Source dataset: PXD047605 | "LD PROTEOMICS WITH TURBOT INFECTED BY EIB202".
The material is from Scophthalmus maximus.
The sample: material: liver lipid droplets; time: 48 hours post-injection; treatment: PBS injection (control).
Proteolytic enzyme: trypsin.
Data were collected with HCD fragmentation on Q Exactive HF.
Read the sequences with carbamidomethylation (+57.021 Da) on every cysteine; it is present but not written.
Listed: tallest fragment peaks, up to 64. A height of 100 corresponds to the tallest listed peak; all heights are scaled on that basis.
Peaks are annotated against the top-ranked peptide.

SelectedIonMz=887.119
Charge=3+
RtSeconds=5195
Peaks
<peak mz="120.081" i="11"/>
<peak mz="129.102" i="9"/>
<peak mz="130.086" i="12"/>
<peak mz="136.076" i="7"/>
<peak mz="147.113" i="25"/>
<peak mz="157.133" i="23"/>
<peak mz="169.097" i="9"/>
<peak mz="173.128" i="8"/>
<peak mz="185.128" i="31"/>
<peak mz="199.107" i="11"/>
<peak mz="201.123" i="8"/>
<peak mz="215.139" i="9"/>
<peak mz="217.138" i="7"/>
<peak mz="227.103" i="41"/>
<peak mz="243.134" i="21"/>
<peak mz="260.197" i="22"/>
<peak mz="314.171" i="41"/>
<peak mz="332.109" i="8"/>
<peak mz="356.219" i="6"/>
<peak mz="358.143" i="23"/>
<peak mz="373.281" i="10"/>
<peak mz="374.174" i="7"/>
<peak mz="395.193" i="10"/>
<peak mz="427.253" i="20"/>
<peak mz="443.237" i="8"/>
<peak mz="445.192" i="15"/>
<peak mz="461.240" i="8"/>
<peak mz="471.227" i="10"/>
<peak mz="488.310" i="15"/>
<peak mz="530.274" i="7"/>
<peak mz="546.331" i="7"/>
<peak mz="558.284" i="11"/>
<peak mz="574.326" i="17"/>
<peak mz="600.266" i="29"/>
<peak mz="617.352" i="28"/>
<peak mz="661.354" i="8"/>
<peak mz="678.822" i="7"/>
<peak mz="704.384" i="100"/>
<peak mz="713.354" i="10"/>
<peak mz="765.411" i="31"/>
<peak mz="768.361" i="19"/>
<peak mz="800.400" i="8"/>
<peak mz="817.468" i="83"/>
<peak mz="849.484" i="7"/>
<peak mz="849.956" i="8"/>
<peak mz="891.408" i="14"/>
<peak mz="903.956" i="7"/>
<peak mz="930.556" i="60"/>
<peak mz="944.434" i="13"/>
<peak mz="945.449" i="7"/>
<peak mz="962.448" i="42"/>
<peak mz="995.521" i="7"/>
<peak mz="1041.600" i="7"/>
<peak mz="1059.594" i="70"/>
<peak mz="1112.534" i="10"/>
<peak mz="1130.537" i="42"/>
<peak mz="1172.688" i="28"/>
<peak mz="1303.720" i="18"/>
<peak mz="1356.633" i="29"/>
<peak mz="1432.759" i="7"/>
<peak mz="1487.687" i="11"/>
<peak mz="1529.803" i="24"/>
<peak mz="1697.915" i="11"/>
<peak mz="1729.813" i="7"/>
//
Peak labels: {"y1 +K": 147.113, "y2 +L": 260.197, "y3 +I": 373.281, "y4 +D": 488.310, "y5 +E": 617.352, "y6 +S": 704.384, "y7 +L": 817.468, "y8 +I": 930.556, "y9 +E": 1059.594, "y10 +L": 1172.688, "y11 +M": 1303.720, "y12 +E": 1432.759, "y13 +P": 1529.803, "y13++": 765.411, "y15 +PA": 1697.915, "b2 +AL": 185.128, "b3 +E": 314.171, "b4 +L": 427.253, "b5 +F": 574.326, "b6 +S": 661.354, "b8 +DD": 891.408, "b9 +A": 962.448, "b11 +PA": 1130.537, "b13 +PE": 1356.633, "b14 +M": 1487.687, "b16 +LE": 1729.813, "y1-H2O": 129.102, "y1-NH3": 130.086, "b9-H2O": 944.434, "b11-H2O": 1112.534, "a2": 157.133, "a5": 546.331, "internal AP": 169.097, "internal LS-CO": 173.128, "internal PE-CO": 199.107, "internal LS": 201.123, "internal LE-CO": 215.139, "internal PE": 227.103, "internal LE": 243.134, "internal SED": 332.109, "internal LEL": 356.219, "internal PEM": 358.143, "internal EML": 374.174, "internal PAPE": 395.193, "internal LSED": 445.192, "internal PEML": 471.227, "internal PEMLE": 600.266, "internal PEMLEI": 713.354, "immonium F": 120.081}
Top candidate: ALELFSDDAPAPEMLEILSEDILK
Assignment confidence: 0.99
PTMs: none
Chemical formula: C119H191N25O41S
Monoisotopic mass: 2658.3350 Da
Share of listed intensity explained: 90%
Bond coverage: 20 of 23
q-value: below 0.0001